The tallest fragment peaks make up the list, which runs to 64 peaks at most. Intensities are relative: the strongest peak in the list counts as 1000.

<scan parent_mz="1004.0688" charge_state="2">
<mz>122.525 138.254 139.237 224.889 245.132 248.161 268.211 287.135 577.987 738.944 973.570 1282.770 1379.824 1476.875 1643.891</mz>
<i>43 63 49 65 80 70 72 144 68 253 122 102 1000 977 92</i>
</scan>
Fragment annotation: b2 245.132, y2 248.161, int TGQ 287.135, y15(2+) 738.944, y10 973.570, y13 1282.770, y14 1379.824, y15 1476.875, b17-NH3 1643.891
Proposed peptide: LMTGQPPPLVLTGNLGAVTK [90%]
Mods: none
Calculated monoisotopic mass: 2006.1234 Da
From protein: Protein lin-54 homolog isoform X1 (LOC113507636, A0A7E5X0W9)
Organism: Trichoplusia ni
Precursor neutral mass: 2006.123 Da
Stretches of unproven order: L1-M2, T3-Q5, P8-V10, L11-V18, T19-K20

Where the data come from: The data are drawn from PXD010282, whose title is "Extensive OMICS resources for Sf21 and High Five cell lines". Organisms in this study: Spodoptera frugiperda and Trichoplusia ni. Experimental condition: strain: High Five; material: cells; extract: tryptic peptides, high pH reversed-phase prefractionated; method: MaxQuant Andromeda peak list, HCD FTMS. For digestion, trypsin was used. Fragment m/z values are singly charged equivalents where a charge could be assigned, and as recorded otherwise.